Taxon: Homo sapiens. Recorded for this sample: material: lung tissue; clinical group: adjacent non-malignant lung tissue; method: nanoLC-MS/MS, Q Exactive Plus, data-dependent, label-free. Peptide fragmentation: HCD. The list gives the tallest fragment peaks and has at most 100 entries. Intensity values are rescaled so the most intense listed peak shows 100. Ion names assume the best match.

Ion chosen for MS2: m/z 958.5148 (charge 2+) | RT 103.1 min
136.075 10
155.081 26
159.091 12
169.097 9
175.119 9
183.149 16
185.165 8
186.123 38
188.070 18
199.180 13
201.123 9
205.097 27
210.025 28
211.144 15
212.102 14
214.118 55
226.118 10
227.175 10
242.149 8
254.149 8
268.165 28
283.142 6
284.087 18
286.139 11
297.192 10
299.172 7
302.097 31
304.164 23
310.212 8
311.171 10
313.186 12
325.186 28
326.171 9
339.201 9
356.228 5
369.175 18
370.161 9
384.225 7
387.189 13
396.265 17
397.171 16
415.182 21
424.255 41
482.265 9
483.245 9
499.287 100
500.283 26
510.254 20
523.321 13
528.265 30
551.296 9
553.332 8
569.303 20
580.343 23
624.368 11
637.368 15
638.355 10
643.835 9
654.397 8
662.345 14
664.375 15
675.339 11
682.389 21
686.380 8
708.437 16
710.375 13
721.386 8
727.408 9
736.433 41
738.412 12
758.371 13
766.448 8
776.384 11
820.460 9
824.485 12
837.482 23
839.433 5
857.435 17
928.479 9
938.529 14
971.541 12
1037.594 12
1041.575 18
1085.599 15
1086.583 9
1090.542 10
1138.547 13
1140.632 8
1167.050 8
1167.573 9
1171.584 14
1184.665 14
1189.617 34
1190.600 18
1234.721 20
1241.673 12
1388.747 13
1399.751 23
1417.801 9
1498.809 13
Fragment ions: [(205.10, "y1"), (304.16, "y2"), (727.41, "y6"), (1041.58, "y9"), (1140.63, "y10"), (1241.67, "y11"), (1388.75, "y12"), (302.10, "b3"), (415.18, "b4"), (528.27, "b5"), (675.34, "b6"), (776.38, "b7"), (1189.62, "b11"), (643.84, "b12++"), (1399.75, "b13"), (1498.81, "b14"), (710.38, "y6-NH3"), (686.38, "y12-NH3++"), (284.09, "b3-H2O"), (397.17, "b4-H2O"), (510.25, "b5-H2O"), (758.37, "b7-H2O"), (857.44, "b8-H2O"), (928.48, "b9-H2O"), (1171.58, "b11-H2O"), (387.19, "a4"), (286.14, "internal GDL"), (310.21, "internal PIV"), (313.19, "internal VNV"), (326.17, "internal DPI"), (424.26, "internal PIVN"), (523.32, "internal PIVNV"), (159.09, "imm W")]
Best candidate: EGDLLFTVAKDPIVNVW (0.99)
Formula: C90H138N20O26; Calculated monoisotopic mass: 1915.0091 Da; Share of listed intensity explained: 34%; Protein: Eukaryotic translation initiation factor 3 subunit I (EIF3I, Q13347); Order taken from the database: E1-D3, A9-D11